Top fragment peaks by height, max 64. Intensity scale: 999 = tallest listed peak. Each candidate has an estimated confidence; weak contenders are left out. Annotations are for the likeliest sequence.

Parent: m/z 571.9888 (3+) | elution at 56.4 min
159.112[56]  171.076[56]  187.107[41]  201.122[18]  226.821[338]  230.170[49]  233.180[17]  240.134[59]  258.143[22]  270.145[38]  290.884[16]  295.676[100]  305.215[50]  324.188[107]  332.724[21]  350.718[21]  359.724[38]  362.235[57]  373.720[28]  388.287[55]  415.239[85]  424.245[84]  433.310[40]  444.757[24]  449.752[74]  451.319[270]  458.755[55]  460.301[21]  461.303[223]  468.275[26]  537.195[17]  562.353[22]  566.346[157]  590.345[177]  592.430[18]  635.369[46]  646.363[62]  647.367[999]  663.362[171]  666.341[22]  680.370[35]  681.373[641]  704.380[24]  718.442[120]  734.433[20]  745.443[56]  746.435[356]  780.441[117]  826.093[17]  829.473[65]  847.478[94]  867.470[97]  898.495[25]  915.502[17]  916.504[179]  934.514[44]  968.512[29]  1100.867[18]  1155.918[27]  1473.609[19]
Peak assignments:
- y1, 451.319
- y2, 566.346
- y3, 681.373
- y4, 780.441
- y5, 867.470
- y6, 968.512
- b1, 362.235
- b2, 461.303
- b3, 590.345
- b4, 647.367
- b5, 746.435
- b6, 847.478
- b7, 934.514
- y3-H2O, 663.362
- b6-H2O, 829.473
- b7-H2O, 916.504
- a2, 433.310
- a3, 562.353
- a5, 718.442
- int SV-CO, 159.112
- int SV, 187.107
- int VT, 201.122
- int GVT-H2O, 240.134
- int GVT, 258.143
- cleaved tag, 305.215
Candidate peptides:
- (tmtpro)-GVEGVTSVS(fo)DK(tmtpro) (prob. 90%)
Elemental formula: C61[13C]14H126N14[15N]4O26
Monoisotopic mass: 1712.9442 Da
Error: +0.2 ppm
Intensity explained: 71%
Bond coverage: 10 of 10
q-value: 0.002
Measured neutral mass: 1712.945 Da

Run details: Digestion of the proteins employed trypsin. Recorded on Orbitrap Fusion Lumos.